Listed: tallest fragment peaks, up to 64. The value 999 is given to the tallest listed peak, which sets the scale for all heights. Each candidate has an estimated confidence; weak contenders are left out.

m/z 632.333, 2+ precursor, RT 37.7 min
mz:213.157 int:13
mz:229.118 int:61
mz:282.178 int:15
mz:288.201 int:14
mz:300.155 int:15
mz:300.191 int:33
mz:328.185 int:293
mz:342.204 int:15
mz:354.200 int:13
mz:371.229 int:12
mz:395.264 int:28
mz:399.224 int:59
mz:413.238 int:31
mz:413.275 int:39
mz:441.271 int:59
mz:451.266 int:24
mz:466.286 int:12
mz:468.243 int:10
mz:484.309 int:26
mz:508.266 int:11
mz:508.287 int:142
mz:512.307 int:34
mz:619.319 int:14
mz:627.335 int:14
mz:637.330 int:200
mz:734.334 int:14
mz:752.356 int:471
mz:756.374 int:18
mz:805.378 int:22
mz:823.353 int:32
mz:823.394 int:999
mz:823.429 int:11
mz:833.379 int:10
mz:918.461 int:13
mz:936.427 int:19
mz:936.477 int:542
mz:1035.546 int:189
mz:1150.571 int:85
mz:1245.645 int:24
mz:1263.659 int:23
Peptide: LDVLADEGYIR
Confidence in the match: 0.99
Modified residues: none | Calculated monoisotopic mass: 1262.6507 Da | Share of listed intensity explained: 93% | Protein: Small ribosomal subunit protein uS8 (rpsH, B8H4E8) | Location: 37-47 | Precursor neutral mass: 1262.651 Da | Peptide ends: one end was not made by the enzyme
Assigned peaks: 213.16 [int VL], 229.12 [b2], 288.20 [y2], 300.16 [int LAD], 300.19 [a3], 328.19 [b3], 399.22 [int DVLA], 413.28 [a4], 441.27 [b4], 451.27 [y3], 484.31 [a5], 508.29 [y4], 512.31 [b5], 619.32 [y5-H2O], 627.34 [b6], 637.33 [y5], 752.36 [y6], 756.37 [b7], 805.38 [y7-H2O], 823.39 [y7], 918.46 [y8-H2O], 936.48 [y8], 1035.55 [y9], 1150.57 [y10], 1263.66 [prec]

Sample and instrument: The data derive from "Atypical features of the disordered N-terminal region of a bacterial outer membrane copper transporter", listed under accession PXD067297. The sample under study is from Caulobacter vibrioides NA1000. The sample: strain: NA1000; medium: PYE. Digestion was done with trypsin. Which instrument? timsTOF Pro.